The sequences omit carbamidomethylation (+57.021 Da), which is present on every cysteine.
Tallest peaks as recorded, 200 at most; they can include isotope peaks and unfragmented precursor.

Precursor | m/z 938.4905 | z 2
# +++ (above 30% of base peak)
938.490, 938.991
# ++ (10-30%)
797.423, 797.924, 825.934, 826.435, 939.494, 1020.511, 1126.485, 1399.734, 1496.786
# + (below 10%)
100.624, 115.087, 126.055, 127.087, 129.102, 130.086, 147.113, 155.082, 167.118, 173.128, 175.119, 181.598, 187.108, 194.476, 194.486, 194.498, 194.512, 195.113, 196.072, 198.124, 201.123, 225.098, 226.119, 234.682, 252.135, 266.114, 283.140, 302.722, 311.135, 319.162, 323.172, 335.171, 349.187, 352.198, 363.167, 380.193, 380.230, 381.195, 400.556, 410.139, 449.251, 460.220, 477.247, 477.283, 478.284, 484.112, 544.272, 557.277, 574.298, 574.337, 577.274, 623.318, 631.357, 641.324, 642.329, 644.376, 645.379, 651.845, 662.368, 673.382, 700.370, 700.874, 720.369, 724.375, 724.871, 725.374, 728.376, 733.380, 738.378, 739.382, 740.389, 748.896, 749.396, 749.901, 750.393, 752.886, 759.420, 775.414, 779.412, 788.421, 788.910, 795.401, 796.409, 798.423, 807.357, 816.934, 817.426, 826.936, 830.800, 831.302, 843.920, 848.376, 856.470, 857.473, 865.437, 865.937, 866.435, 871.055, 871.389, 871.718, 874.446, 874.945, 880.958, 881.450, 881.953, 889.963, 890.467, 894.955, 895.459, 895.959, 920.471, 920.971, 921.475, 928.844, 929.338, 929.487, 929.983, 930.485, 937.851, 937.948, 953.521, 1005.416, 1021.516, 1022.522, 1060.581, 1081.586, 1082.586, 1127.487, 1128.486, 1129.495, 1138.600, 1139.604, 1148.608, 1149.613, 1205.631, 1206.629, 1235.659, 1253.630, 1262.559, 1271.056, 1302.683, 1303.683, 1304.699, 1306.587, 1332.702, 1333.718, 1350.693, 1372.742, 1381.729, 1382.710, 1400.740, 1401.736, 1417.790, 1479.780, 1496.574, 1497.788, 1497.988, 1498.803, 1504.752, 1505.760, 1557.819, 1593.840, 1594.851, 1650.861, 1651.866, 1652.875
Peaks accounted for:
| m/z | ion |
|---|---|
| 147.113 | y1 +K |
| 319.162 | y3 +GD |
| 544.272 | y5 +PQ |
| 641.324 | y6 +P |
| 738.378 | y7 +P |
| 795.401 | y8 +G |
| 1020.511 | y10 +PQ |
| 1148.608 | y11 +K |
| 1205.631 | y12 +G |
| 1302.683 | y13 +P |
| 651.845 | y13^2+ |
| 1399.734 | y14 +P |
| 700.370 | y14^2+ |
| 1496.786 | y15 +P |
| 748.896 | y15^2+ |
| 1593.840 | y16 +P |
| 797.423 | y16^2+ |
| 1650.861 | y17 +G |
| 825.934 | y17^2+ |
| 889.963 | y18^2+ +Q |
| 226.119 | b2 +PQ |
| 283.140 | b3 +G |
| 380.193 | b4 +P |
| 477.247 | b5 +P |
| 574.298 | b6 +P |
| 728.376 | b8 +PG |
| 856.470 | b9 +K |
| 953.521 | b10 +P |
| 1081.586 | b11 +Q |
| 1138.600 | b12 +G |
| 1235.659 | b13 +P |
| 1332.702 | b14 +P |
| 1557.819 | b16 +PQ |
| 779.412 | b16^2+ |
| 865.437 | b18^2+ +GD |
| 129.102 | y1-18 |
| 130.086 | y1-17 |
| 623.318 | y6-18 |
| 720.369 | y7-18 |
| 1381.729 | y14-18 |
| 1382.710 | y14-17 |
| 788.421 | y16-18^2+ |
| 788.910 | y16-17^2+ |
| 816.934 | y17-18^2+ |
| 817.426 | y17-17^2+ |
| 880.958 | y18-18^2+ |
| 881.450 | y18-17^2+ |
| 266.114 | b3-17 |
| 363.167 | b4-17 |
| 460.220 | b5-17 |
| 557.277 | b6-17 |
| 198.124 | a2 |
| 352.198 | a4 |
| 449.251 | a5 |
| 929.487 | parent-18^2+ |
| 929.983 | parent-17^2+ |
| 938.490 | parent^2+ |
| 127.087 | internal GP-28 |
| 155.082 | internal GP |
| 167.118 | internal PP-28 |
| 195.113 | internal PP |
| 252.135 | internal GPP |
| 323.172 | internal PPQ |
| 349.187 | internal GPPP |
| 380.230 | internal PPGK |
| 477.283 | internal PPPGK |
| 574.337 | internal PPPPGK |
| 381.195 | b4 M+1 |
| 478.284 | internal PPPGK M+1 |
| 642.329 | y6 M+1 |
| 700.874 | y14^2+ M+1 |
| 739.382 | y7 M+1 |
| 740.389 | y7 M+2 |
| 749.396 | y15^2+ M+1 |
| 749.901 | y15^2+ M+2 |
| 796.409 | y8 M+1 |
| 797.924 | y16^2+ M+1 |
| 798.423 | y16^2+ M+2 |
| 826.435 | y17^2+ M+1 |
| 826.936 | y17^2+ M+2 |
| 857.473 | b9 M+1 |
| 865.937 | b18^2+ M+1 |
| 866.435 | b18^2+ M+2 |
| 881.953 | y18-17^2+ M+1 |
| 890.467 | y18^2+ M+1 |
| 930.485 | parent-17^2+ M+1 |
| 938.991 | parent^2+ M+1 |
| 939.494 | parent^2+ M+2 |
| 1021.516 | y10 M+1 |
| 1022.522 | y10 M+2 |
| 1082.586 | b11 M+1 |
| 1139.604 | b12 M+1 |
| 1149.613 | y11 M+1 |
| 1206.629 | y12 M+1 |
| 1303.683 | y13 M+1 |
| 1400.740 | y14 M+1 |
| 1401.736 | y14 M+2 |
| 1497.788 | y15 M+1 |
| 1498.803 | y15 M+2 |
| 1594.851 | y16 M+1 |
| 1651.866 | y17 M+1 |
| 1652.875 | y17 M+2 |
Candidates:
1. PQGPPPPGKPQGPPPQGDK (prob. 99%)
Chemical formula: C84H130N24O25
Monoisotopic mass: 1874.9639 Da
Mass error: +1.4 ppm

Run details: Material from Homo sapiens was analysed. Protein cleavage by trypsin. The technique used to fragment the peptides was HCD.